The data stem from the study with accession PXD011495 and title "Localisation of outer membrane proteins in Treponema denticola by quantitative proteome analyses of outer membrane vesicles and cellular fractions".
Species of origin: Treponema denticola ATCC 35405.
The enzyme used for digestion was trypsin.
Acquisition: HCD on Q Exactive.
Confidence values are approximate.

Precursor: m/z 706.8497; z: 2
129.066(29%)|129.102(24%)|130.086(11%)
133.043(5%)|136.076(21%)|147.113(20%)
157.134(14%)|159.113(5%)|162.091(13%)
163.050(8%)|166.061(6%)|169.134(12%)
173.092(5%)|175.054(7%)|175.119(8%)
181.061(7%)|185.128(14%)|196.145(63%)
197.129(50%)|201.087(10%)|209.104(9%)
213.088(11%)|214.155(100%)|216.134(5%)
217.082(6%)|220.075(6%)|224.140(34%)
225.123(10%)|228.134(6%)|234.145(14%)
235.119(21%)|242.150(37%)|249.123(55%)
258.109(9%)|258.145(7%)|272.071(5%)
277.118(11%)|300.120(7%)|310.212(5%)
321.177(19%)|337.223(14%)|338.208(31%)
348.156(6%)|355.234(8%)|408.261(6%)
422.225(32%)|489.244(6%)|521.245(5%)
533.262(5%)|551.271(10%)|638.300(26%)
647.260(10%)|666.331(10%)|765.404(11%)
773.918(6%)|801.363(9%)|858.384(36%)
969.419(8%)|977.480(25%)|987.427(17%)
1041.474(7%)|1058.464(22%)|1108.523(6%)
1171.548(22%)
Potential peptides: {"QILAEGYSETSSK": "99%"}
PTMs: none | Calculated mass: 1411.6831 Da | Precursor error: +1.2 ppm | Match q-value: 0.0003 | Protein: Outer membrane efflux protein (TDE_2285, Q73KD3) | Protein positions: 193-205 | Species: Treponema denticola | Precursor neutral mass: 1411.685 Da | Order not shown by the fragments: Q1-I2
Peak identities:
129.066(29%) <?>|129.102(24%) <y1-18>|130.086(11%) <y1-17>
133.043(5%) <?>|136.076(21%) <immonium Y>|147.113(20%) <y1>
157.134(14%) <int(LA-28)>|159.113(5%) <?>|162.091(13%) <?>
163.050(8%) <?>|166.061(6%) <?>|169.134(12%) <?>
173.092(5%) <int(AE-28)>|175.054(7%) <?>|175.119(8%) <?>
181.061(7%) <?>|185.128(14%) <int(LA)>|196.145(63%) <?>
197.129(50%) <?>|201.087(10%) <int(AE)>|209.104(9%) <?>
213.088(11%) <?>|214.155(100%) <a2>|216.134(5%) <y2-18>
217.082(6%) <int(SE)>|220.075(6%) <?>|224.140(34%) <b2-18>
225.123(10%) <b2-17>|228.134(6%) <?>|234.145(14%) <y2>
235.119(21%) <?>|242.150(37%) <b2>|249.123(55%) <?>
258.109(9%) <int(AEG)>|258.145(7%) <?>|272.071(5%) <?>
277.118(11%) <?>|300.120(7%) <?>|310.212(5%) <?>
321.177(19%) <y3>|337.223(14%) <b3-18>|338.208(31%) <b3-17>
348.156(6%) <?>|355.234(8%) <b3>|408.261(6%) <b4-18>
422.225(32%) <y4>|489.244(6%) <?>|521.245(5%) <?>
533.262(5%) <y5-18>|551.271(10%) <y5>|638.300(26%) <y6>
647.260(10%) <?>|666.331(10%) <?>|765.404(11%) <?>
773.918(6%) <?>|801.363(9%) <y7>|858.384(36%) <y8>
969.419(8%) <y9-18>|977.480(25%) <?>|987.427(17%) <y9>
1041.474(7%) <?>|1058.464(22%) <y10>|1108.523(6%) <?>
1171.548(22%) <y11>